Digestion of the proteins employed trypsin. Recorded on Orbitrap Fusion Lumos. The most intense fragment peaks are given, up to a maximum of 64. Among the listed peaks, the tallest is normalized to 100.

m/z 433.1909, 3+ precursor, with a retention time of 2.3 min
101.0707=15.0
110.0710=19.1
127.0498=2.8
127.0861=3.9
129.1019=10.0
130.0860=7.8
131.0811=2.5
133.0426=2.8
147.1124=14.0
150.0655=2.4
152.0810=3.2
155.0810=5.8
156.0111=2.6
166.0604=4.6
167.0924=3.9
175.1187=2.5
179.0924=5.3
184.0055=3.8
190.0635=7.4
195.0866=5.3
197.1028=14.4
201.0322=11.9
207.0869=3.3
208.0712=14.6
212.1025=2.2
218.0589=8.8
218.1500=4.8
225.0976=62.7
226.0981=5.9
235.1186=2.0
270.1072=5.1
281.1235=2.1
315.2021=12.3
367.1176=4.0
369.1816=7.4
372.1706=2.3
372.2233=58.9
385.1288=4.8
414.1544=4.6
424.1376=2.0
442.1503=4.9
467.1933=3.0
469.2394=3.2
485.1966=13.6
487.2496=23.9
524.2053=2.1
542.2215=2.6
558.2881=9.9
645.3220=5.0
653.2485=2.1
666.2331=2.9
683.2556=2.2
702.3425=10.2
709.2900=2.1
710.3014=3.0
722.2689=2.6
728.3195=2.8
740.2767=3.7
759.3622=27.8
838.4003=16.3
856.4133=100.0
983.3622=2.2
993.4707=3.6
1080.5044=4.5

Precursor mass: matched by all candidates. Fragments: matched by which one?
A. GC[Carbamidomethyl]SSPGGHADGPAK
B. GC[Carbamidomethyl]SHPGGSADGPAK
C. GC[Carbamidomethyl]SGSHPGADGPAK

B.

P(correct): 99%
Assigned peaks: 147.1124 [y1] | 218.1500 [y2] | 315.2021 [y3] | 372.2233 [y4] | 487.2496 [y5] | 558.2881 [y6] | 645.3220 [y7] | 702.3425 [y8] | 759.3622 [y9] | 856.4133 [y10] | 993.4707 [y11] | 1080.5044 [y12] | 218.0589 [b2] | 442.1503 [b4] | 270.1072 [b5 2+] | 653.2485 [b7] | 740.2767 [b8] | 983.3622 [b11] | 129.1019 [y1-H2O] | 130.0860 [y1-NH3] | 469.2394 [y5-H2O] | 838.4003 [y10-H2O] | 424.1376 [b4-H2O] | 722.2689 [b8-H2O] | 190.0635 [a2] | 414.1544 [a4] | 127.0861 [int. PG-CO] | 155.0810 [int. PG] | 197.1028 [int. SH-CO] | 207.0869 [int. SH-H2O] | 212.1025 [int. PGG] | 225.0976 [int. SH] | 235.1186 [int. HP] | 367.1176 [int. C[Carbamidomethyl]SH-H2O] | 385.1288 [int. C[Carbamidomethyl]SH] | 485.1966 [int. PGGSAD] | 110.0710 [immonium H] | 133.0426 [immonium C(cam)]